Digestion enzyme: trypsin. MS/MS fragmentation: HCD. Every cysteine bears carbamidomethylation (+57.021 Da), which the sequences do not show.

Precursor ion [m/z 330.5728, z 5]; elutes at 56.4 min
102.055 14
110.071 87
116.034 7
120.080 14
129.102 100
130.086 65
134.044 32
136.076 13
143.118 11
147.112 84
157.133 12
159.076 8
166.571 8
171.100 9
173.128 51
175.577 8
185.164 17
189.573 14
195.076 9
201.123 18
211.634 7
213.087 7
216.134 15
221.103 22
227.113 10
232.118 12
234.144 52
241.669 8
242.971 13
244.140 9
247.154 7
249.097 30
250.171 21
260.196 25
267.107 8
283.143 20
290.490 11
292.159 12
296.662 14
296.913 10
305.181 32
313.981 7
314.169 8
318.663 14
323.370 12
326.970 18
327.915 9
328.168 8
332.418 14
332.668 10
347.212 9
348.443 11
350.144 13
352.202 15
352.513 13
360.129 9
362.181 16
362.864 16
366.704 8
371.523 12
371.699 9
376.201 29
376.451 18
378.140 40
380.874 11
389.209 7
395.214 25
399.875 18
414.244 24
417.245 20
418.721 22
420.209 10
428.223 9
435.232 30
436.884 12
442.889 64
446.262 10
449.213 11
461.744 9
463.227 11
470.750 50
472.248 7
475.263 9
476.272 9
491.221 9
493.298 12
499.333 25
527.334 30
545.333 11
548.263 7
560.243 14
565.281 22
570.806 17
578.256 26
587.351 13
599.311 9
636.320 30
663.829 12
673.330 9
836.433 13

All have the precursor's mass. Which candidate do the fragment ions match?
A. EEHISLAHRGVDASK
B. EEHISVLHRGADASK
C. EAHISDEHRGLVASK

Which one? A, EEHISLAHRGVDASK. The number of matched b and y ions is 11 for A, 7 for B and 3 for C.

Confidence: very high, 99%
Assigned peaks: 102.055 is a1; 110.071 is imm. H; 129.102 is y1-H2O; 130.086 is y1-NH3; 147.112 is y1; 189.573 is b3-H2O²⁺; 216.134 is y2-H2O; 234.144 is y2; 290.490 is y8³⁺; 305.181 is y3; 314.169 is y9³⁺; 326.970 is precursor-H2O⁵⁺; 366.704 is y7²⁺; 378.140 is b3-H2O; 380.874 is y11³⁺; 420.209 is y4; 428.223 is internal RGVD; 435.232 is y8²⁺; 461.744 is y9-H2O²⁺; 470.750 is y9²⁺; 491.221 is b4-H2O; 570.806 is y11²⁺; 578.256 is b5-H2O; 663.829 is b12-H2O²⁺